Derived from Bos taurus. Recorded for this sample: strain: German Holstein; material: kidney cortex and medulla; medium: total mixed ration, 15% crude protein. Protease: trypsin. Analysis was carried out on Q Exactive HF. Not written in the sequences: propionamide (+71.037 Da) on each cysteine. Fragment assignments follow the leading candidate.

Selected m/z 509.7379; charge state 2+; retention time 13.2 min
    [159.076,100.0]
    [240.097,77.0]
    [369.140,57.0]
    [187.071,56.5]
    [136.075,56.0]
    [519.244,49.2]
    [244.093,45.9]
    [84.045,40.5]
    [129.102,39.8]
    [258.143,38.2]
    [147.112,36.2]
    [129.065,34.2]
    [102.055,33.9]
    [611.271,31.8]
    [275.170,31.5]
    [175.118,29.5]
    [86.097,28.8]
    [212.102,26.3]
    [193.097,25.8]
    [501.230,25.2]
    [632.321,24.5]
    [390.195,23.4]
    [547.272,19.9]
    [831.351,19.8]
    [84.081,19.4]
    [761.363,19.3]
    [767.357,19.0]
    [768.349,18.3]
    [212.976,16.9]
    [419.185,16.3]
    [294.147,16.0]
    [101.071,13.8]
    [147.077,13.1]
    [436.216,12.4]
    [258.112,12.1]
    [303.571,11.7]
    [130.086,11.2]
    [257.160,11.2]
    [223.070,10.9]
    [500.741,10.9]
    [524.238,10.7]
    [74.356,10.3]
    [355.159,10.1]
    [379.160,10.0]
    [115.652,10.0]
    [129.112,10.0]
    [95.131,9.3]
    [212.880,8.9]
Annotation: 147.112 [y1], 275.170 [y2], 390.195 [y3], 519.244 [y4], 632.321 [y5], 761.363 [y6], 258.112 [b2], 129.102 [y1-18], 130.086 [y1-17], 257.160 [y2-18], 258.143 [y2-17], 436.216 [y7-18^2], 240.097 [b2-18], 369.140 [b3-18], 611.271 [b5-18], 102.055 [a1], 501.230 [parent-17^2], 244.093 [DQ internal], 84.045 [immonium E-18], 84.081 [immonium K-17], 86.097 [immonium L/I], 101.071 [immonium Q]
Proposed sequence: EQEIEDQK
Est. probability: 99%
Elemental formula: C41H67N11O19
Explained intensity: 54%
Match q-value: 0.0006
Source protein: Serine palmitoyltransferase 1 (SPTLC1, Q3MHG1)
Taxon: Bos taurus
Observed mass: 1017.461 Da